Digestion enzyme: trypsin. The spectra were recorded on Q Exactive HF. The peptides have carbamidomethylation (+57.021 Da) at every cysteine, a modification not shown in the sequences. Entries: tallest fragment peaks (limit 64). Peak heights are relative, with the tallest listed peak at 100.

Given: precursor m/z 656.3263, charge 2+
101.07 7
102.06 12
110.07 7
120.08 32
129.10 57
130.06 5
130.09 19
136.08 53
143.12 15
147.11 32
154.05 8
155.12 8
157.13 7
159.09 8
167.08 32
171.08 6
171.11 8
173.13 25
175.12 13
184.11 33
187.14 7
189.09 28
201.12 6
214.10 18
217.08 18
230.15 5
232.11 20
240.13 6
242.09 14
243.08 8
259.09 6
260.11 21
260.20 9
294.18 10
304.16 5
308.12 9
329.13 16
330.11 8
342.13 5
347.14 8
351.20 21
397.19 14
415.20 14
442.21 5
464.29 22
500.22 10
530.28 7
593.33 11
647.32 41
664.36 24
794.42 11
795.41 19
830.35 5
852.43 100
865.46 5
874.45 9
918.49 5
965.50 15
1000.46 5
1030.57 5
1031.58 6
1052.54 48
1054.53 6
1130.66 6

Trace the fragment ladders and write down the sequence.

The precursor's neutral mass is 1310.638 Da, given m/z 656.3263 and charge 2+.

From a start of water plus a proton (19.018), the y ions read from the C-terminal end:
y1 147.11: +128.09 = K
y2 294.18: +147.07 = F
y3 351.20: +57.02 = G
y4 464.29: +113.09 = L/I
y5 593.33: +129.04 = E
y6 664.36: +71.03 = A
y7 795.41: +131.05 = M
y8 852.43: +57.02 = G
y9 965.50: +113.07 = L/I
y10 1052.54: +87.04 = S
The last y ion falls 259.11 short of MH+, which corresponds to possibly C(+57.02) + V, or M + Q (order not shown)

We read the b series from the N-terminus, starting from a proton (1.007):
b2 260.11: +259.10 = possibly C(+57.02) + V, or M + Q (order not shown)
b3 347.14: +87.03 = S

Putting the steps together: <gap 259.10>SLGMAELGFK. This is not a full sequence. L stands for leucine or isoleucine, which have the same mass.

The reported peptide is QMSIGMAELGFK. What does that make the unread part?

QM weighs 259.099, for the gap of 259.10.
Its calculated mass is 1310.636 Da, and the precursor gives 1310.638.

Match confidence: almost certain, 99%
Interpreted peaks:
101.07,a1
102.06,imm E
120.08,imm F
129.10,y1-H2O
130.09,y1-NH3
143.12,IG-CO internal
147.11,y1
171.11,IG internal
173.13,SI-CO internal
201.12,SI internal
232.11,a2
242.09,b2-H2O
243.08,b2-NH3
260.11,b2
294.18,y2
329.13,b3-H2O
330.11,b3-NH3
347.14,b3
351.20,y3
442.21,b4-H2O
464.29,y4
500.22,b5-NH3
593.33,y5
647.32,p-H2O(2+)
664.36,y6
795.41,y7
830.35,b8-H2O
852.43,y8
965.50,y9
1000.46,b10-H2O
1052.54,y10